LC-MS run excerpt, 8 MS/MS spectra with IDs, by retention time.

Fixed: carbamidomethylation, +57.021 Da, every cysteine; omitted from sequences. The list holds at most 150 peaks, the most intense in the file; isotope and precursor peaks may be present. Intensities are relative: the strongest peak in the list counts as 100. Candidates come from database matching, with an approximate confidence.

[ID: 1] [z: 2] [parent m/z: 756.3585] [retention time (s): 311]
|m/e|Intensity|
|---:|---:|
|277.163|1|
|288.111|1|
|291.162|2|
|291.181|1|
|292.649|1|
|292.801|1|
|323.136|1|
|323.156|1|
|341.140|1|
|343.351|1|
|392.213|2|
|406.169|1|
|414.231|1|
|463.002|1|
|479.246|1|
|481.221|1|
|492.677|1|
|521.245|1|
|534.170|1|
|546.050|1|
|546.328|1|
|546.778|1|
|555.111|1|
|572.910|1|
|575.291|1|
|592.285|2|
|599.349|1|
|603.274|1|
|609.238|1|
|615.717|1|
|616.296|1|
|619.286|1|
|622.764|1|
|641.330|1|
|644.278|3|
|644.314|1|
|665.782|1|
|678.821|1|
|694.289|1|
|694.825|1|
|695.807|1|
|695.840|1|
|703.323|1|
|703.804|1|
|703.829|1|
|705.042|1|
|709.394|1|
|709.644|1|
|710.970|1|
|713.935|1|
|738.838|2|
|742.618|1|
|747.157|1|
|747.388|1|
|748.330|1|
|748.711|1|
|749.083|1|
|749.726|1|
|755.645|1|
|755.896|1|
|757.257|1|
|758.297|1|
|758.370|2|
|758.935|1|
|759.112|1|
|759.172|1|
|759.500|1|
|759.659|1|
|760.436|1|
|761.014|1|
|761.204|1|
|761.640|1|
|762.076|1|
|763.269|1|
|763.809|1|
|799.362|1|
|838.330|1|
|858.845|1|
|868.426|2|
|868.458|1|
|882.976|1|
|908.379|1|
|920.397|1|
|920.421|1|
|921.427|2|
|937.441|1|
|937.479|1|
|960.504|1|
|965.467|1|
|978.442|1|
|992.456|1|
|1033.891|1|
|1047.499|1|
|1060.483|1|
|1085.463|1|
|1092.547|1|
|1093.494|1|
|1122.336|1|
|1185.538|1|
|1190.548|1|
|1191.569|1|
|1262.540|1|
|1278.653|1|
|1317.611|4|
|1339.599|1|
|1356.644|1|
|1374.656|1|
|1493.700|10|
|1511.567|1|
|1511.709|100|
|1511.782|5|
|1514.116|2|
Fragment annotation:
y3	291.162
y4	392.213
y5	521.245
y6	592.285
y8	868.426
y12	1317.611
b3	323.136
b6	644.278
b8	920.421
y13-18^2	678.821
Possible identities:
- HGQGTYLYAETGSK 90%
Monoisotopic mass: 1510.7052 Da | Mass error: -1.8 ppm | Organism: Mus musculus | Measured neutral mass: 1510.702 Da | Order not shown by the fragments: H1-G2, G4-Y6, L7-Y8, G12-K14

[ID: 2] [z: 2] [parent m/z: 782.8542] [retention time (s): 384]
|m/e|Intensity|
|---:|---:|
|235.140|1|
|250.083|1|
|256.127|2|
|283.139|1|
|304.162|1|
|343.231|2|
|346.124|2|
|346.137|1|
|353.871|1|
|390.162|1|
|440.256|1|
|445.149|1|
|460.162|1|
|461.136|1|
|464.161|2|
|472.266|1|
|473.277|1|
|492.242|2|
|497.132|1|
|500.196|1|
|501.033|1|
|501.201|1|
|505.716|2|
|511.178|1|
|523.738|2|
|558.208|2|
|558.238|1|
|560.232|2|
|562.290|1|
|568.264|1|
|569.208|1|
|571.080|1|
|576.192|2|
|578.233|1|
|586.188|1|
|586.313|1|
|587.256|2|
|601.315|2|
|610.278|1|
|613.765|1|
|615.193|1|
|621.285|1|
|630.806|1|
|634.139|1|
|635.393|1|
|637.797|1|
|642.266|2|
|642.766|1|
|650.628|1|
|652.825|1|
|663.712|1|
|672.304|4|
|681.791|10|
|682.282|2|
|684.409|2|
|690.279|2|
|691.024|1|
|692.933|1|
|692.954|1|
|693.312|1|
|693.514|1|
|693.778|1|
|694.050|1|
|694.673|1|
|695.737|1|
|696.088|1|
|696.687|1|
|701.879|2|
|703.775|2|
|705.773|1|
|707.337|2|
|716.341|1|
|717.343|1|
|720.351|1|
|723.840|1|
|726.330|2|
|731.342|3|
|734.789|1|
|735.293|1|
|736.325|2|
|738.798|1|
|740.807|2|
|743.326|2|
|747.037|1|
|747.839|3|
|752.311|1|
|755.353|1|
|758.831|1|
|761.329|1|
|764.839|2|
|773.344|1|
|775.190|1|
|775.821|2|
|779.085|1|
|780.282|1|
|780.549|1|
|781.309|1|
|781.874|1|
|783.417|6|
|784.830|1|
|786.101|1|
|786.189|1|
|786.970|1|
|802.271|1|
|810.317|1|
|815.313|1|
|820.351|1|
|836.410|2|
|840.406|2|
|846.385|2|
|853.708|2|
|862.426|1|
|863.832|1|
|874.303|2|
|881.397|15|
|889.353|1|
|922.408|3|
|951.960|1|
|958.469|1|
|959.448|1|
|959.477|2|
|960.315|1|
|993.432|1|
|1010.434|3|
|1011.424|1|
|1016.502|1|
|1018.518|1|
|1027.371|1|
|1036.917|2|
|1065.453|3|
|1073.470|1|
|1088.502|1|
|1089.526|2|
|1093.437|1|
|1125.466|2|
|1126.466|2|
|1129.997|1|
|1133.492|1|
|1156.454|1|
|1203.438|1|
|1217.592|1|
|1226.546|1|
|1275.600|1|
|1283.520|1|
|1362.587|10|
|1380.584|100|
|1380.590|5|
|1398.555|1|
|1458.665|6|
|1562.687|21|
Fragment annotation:
y5	492.242
y6	621.285
y8	881.397
y9	1010.434
y9^2	505.716
y10	1125.466
y11^2	613.765
y12	1283.520
y12^2	642.266
y13	1380.590
b5	440.256
b10	1073.470
y9-17	993.432
y13-18	1362.587
y13-18^2	681.791
y13-17^2	682.282
y12^2 13C	642.766
y10 13C	1126.466
Possible identities:
- ALPGTDEPYESSGNK 99%
Monoisotopic mass: 1563.7053 Da | Mass error: -7.3 ppm | Organism: Mus musculus | Measured neutral mass: 1563.694 Da | Order not shown by the fragments: A1-L2, P8-Y9, S11-K15

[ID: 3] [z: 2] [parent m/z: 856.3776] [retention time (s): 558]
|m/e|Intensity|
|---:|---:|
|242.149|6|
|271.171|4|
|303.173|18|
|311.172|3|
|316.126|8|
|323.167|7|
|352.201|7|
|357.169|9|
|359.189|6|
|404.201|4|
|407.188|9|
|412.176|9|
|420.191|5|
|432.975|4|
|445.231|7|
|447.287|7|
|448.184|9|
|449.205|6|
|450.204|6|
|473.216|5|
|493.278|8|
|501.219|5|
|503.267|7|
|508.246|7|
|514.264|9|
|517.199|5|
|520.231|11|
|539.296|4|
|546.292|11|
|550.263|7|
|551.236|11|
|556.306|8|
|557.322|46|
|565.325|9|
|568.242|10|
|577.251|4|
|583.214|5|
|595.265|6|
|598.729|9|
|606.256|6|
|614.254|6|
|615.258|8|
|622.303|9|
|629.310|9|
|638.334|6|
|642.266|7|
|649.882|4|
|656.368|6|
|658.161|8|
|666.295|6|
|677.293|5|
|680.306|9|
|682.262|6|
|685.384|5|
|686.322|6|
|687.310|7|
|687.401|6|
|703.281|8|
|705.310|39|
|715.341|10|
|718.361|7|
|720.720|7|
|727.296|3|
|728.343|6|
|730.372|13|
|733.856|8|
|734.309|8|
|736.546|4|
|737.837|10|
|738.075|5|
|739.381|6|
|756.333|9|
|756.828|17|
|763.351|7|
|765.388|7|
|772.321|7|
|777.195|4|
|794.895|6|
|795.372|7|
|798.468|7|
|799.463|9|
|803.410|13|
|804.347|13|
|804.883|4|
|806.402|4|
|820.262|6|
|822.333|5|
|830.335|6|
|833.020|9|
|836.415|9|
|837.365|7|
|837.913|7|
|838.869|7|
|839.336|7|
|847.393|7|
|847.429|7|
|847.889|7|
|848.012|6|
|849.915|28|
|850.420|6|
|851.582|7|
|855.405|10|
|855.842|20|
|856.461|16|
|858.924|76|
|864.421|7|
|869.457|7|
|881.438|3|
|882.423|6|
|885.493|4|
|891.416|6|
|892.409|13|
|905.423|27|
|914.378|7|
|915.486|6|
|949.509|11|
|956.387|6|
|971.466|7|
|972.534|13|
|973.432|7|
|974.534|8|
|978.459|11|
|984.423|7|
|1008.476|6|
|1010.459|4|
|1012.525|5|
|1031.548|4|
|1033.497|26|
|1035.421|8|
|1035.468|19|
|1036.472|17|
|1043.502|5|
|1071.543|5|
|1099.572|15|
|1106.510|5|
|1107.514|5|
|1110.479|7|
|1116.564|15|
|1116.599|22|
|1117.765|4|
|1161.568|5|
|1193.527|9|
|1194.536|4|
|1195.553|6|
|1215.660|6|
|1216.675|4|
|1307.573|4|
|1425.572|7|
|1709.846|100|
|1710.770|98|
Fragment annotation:
y7	891.416
y8	978.459
y9	1035.468
y10	1106.510
y11	1193.527
y14^2	756.333
b4	448.184
b6	606.256
b7	677.293
b8	734.309
y15-17^2	804.347
b5-18	501.219
a4	420.191
parent-18^2	847.393
parent-18^2 13C	847.889
y9 13C	1036.472
y10 13C	1107.514
y11 13C	1194.536
Possible identities:
- SLCSASAGSDDQSLWK 90%
Monoisotopic mass: 1710.7519 Da | Mass error: -6.6 ppm | Organism: Mus musculus | Measured neutral mass: 1710.741 Da | Order not shown by the fragments: S1-L2, C3-S4, D10-K16

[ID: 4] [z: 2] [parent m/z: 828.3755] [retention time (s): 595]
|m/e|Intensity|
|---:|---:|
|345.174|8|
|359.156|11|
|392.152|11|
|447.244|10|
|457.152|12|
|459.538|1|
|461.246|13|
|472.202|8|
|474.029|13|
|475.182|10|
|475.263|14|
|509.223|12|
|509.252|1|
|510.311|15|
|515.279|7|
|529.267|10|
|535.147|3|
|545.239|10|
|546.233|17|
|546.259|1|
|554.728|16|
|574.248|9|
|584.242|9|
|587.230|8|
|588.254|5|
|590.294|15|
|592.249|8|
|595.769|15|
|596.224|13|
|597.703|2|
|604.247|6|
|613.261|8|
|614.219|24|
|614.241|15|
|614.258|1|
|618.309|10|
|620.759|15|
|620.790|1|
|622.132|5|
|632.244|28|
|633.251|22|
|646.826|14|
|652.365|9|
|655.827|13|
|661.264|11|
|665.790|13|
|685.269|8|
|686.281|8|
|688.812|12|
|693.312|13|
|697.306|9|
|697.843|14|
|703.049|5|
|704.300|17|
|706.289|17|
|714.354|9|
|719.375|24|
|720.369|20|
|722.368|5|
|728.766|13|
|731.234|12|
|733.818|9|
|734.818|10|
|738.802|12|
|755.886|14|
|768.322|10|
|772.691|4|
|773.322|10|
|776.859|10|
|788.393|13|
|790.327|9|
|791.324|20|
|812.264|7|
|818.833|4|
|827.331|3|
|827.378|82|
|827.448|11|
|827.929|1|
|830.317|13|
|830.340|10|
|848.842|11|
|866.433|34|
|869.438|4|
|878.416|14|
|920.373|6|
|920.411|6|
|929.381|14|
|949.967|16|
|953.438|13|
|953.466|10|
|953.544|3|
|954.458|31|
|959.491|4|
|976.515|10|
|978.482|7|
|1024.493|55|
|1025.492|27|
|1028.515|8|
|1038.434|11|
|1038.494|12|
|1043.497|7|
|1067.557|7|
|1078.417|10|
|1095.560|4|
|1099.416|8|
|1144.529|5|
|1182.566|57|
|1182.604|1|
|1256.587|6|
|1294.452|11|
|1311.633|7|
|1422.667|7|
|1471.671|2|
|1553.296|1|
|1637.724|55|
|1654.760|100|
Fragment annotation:
y5	618.309
y6	719.375
y7	866.433
y8	953.466
y9	1024.493
y10	1095.560
y11	1182.566
y12^2	655.827
b6	632.244
b8	790.327
b10	1038.434
y12-18^2	646.826
y13-17	1422.667
b4-17	457.152
b6-18	614.241
b7-18	685.269
b9-17	920.373
internal TEQ	359.156
b6 13C	633.251
y9 13C	1025.492
Possible identities:
- DTEQSAASFTSQLDR 99%
Monoisotopic mass: 1654.7435 Da | Mass error: -4.2 ppm | Organism: Mus musculus | Measured neutral mass: 1654.736 Da | Order not shown by the fragments: D1-E3, S11-R15

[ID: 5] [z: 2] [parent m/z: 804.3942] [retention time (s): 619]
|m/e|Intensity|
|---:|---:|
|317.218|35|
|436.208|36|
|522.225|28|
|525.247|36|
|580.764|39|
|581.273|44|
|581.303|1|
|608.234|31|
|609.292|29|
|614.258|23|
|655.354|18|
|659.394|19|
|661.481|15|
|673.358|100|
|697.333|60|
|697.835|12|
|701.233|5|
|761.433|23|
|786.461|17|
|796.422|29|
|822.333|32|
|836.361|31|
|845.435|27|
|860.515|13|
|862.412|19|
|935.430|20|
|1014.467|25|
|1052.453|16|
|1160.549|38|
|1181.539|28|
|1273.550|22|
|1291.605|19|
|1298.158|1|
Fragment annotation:
y3	317.218
y6	673.358
y7	786.461
b5	522.225
b7	822.333
b8	935.430
b10	1160.549
b10^2	580.764
b11	1291.605
b9-18	1014.467
b11-18	1273.550
Possible identities:
- VDSGYYHIPQMVAK 90%
Monoisotopic mass: 1606.7814 Da | Mass error: -4.7 ppm | Organism: Mus musculus | Measured neutral mass: 1606.774 Da | Order not shown by the fragments: V1-Y5, Y6-H7, P9-Q10, V12-K14

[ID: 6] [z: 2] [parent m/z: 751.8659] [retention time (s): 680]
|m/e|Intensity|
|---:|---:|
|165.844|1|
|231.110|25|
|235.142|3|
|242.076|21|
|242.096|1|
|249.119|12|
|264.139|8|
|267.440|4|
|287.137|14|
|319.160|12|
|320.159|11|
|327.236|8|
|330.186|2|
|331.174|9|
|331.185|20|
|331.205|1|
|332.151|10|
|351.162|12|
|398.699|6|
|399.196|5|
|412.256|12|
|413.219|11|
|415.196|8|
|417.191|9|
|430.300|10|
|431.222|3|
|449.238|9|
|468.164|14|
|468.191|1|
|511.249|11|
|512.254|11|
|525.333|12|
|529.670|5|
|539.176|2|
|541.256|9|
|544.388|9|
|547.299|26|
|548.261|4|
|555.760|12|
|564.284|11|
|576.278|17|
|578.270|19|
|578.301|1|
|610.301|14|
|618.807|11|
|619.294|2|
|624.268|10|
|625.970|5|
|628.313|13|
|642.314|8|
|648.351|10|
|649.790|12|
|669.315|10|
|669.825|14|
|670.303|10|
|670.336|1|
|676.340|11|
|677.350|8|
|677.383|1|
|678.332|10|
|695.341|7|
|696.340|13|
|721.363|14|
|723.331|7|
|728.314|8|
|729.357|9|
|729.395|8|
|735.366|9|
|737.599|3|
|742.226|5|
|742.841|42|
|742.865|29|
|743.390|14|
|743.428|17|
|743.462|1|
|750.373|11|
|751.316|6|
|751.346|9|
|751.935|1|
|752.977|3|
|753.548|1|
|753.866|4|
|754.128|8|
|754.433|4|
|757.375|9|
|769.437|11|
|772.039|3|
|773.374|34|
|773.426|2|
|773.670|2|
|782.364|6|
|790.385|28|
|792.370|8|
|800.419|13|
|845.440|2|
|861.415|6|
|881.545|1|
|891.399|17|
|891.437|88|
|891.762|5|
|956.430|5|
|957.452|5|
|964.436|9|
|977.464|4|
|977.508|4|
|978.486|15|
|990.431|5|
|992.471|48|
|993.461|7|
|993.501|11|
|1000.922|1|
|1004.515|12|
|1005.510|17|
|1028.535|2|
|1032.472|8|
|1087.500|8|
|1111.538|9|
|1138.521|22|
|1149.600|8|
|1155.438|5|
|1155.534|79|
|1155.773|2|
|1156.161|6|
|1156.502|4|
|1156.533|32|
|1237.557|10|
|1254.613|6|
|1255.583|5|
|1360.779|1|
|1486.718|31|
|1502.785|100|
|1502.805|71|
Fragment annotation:
y4	547.299
y5	676.340
y6	790.385
y7	891.437
y8	992.471
y9	1155.534
y9^2	578.270
y10	1254.613
y11^2	678.332
b2	249.119
b4	511.249
b8	956.430
y3-17	417.191
y6-17	773.374
y9-17	1138.521
y10-17	1237.557
y10-18^2	618.807
y10-17^2	619.294
y11-18^2	669.315
y11-17^2	669.825
b2-18	231.110
b6-18	695.341
parent-18^2	742.865
y5 13C	677.350
Possible identities:
- FTVYTTNELQMR 99%
Monoisotopic mass: 1501.7235 Da | Mass error: -4.2 ppm | Organism: Mus musculus | Measured neutral mass: 1501.717 Da | Order not shown by the fragments: L9-R12

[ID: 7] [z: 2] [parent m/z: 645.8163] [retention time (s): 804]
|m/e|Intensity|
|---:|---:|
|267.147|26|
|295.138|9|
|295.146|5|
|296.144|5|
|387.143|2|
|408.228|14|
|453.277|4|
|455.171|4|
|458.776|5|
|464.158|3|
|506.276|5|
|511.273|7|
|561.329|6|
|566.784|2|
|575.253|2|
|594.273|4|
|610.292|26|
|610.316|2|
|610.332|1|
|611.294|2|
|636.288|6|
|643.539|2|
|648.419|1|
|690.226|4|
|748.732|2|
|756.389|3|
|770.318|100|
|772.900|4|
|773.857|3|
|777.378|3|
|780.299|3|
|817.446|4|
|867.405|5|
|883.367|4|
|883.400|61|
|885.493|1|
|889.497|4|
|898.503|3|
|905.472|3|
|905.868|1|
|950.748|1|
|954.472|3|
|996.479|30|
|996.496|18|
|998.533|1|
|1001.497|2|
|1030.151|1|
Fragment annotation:
y5	610.292
y6	770.318
y7	883.400
y8	996.496
b2	295.146
b3	408.228
a2	267.147
y5 13C	611.294
Possible identities:
- FFLLCGQYSR 90%
Monoisotopic mass: 1289.6227 Da | Mass error: -3.6 ppm | Organism: Mus musculus | Measured neutral mass: 1289.618 Da | Order not shown by the fragments: G6-R10

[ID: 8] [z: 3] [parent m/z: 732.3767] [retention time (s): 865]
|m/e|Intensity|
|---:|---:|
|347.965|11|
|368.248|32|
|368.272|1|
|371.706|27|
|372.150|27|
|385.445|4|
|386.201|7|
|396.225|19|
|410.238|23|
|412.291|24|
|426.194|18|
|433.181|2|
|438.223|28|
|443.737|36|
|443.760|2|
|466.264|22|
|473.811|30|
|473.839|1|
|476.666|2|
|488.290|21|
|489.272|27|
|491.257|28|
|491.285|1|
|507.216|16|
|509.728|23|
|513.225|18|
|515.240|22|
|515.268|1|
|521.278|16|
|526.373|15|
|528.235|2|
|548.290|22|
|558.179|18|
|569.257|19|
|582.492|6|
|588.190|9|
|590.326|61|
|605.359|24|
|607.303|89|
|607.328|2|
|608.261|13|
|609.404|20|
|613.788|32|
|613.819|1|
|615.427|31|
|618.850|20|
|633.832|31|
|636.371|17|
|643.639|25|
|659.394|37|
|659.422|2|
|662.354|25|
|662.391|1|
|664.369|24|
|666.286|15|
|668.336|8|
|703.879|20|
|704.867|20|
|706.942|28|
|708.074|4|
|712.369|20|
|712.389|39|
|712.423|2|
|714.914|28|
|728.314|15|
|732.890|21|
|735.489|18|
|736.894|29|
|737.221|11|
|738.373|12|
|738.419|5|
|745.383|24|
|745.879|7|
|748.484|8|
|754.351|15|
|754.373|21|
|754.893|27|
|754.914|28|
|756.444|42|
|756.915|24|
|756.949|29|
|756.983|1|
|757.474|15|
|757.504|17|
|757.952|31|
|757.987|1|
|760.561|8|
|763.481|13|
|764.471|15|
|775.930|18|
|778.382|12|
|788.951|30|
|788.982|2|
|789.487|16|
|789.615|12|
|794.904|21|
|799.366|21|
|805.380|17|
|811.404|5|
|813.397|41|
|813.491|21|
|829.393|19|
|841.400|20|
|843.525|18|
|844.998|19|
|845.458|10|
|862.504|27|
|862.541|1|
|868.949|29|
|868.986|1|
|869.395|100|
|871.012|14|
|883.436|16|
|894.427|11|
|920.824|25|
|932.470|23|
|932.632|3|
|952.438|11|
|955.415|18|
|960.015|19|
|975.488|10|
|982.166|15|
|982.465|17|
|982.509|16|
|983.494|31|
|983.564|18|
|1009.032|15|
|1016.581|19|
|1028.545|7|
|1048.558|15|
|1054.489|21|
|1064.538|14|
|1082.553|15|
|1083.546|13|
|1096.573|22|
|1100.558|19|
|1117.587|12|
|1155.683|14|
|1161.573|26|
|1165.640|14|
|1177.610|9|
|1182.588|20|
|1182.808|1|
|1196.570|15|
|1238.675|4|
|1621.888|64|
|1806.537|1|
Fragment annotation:
y6	607.303
y7	754.373
y8	869.395
y9	982.465
y10^2	548.290
y11	1182.588
b4	386.201
b9	813.397
b12	1100.558
y8-18^2	426.194
b8-18	738.373
b12-18	1082.553
b12-18 13C	1083.546
Possible identities:
- IGNTSSPVGTVSLIDFSSNTAK 90%
Monoisotopic mass: 2194.1117 Da | Mass error: -1.6 ppm | Organism: Mus musculus | Measured neutral mass: 2194.108 Da | Order not shown by the fragments: I1-T4, S5-G9, T10-V11, S17-K22

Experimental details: The origin of the sample is Mus musculus. The study asks which proteins interact with or lie close to the radial spoke 3 protein CFAP91 in mouse testis and sperm. Testis lysates from wild-type mice and from Cfap91 knockout mice rescued with a CFAP91-BioID2-3xFLAG transgene were immunoprecipitated with anti-FLAG. Sperm from the same genotypes were biotin-labelled and streptavidin pull-downs were analysed by LC-MS/MS. Sample details: method: nanoLC-MS/MS, timsTOF Pro. The proteins underwent trypsin digestion.